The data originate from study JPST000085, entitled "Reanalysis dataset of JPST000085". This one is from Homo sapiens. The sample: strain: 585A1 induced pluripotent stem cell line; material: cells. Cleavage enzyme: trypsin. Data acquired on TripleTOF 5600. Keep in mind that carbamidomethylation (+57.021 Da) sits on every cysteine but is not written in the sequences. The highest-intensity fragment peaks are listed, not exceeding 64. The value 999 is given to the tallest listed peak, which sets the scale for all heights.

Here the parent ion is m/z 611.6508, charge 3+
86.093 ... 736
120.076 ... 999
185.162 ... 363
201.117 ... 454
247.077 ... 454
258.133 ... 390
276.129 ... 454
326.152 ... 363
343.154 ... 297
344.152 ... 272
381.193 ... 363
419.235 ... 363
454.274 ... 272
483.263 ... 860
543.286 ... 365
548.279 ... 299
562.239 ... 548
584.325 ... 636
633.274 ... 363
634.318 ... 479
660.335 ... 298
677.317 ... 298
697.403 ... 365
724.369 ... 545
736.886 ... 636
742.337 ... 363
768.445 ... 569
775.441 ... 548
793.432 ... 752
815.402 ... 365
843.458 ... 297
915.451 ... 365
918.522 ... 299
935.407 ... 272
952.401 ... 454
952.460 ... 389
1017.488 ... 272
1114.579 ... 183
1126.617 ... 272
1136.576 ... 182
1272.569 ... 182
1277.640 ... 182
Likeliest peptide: FQIGDYLDIAITPPNR
Certainty: 90%
PTMs: none
Formula: C84H129N21O25
Mass error: -8.9 ppm
Share of listed intensity explained: 23%
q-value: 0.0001
Source protein: Histone deacetylase complex subunit SAP18 (SAP18, O00422)
Taxon: Homo sapiens
Residues whose order the peaks leave open: I3-D8, P13-R16
Annotation: y4 at 483.263; y5 at 584.325; y6 at 697.403; y7 at 768.445; y15^2 at 843.458; b2 at 276.129; b8 at 952.460; b10 at 1136.576; b8-NH3 at 935.407